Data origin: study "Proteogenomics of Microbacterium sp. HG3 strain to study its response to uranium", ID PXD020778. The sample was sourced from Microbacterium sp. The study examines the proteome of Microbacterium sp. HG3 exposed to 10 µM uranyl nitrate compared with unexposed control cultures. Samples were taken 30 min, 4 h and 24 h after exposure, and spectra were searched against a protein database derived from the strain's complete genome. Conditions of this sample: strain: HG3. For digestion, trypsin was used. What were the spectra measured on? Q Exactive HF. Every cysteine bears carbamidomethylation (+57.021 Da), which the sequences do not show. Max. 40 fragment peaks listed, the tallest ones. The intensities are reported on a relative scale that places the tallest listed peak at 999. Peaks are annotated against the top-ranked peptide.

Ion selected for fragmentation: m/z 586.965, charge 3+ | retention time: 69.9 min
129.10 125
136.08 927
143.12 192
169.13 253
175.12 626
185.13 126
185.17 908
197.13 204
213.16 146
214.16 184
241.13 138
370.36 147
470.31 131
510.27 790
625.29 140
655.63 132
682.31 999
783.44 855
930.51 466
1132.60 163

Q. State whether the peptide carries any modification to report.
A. No reportable modification.

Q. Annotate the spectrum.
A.
ion	m/z
y1 +R	175.12
y4 +TFS	510.27
y5 +D	625.29
y6 +G	682.31
b2 +IV	213.16
b4 +TR	470.31
b7 +PTD	783.44
b8 +F	930.51
a2	185.17

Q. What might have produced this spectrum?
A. {"IVTRPTDFFGDTFSR": "99%"}

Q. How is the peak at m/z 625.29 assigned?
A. The identity of the m/z 625.29 peak is y5: the last 5 residues (DTFSR), charge 1+.

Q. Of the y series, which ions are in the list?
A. y1, y4, y5 and y6.

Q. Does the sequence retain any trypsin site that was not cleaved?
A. Missed cleavages: none.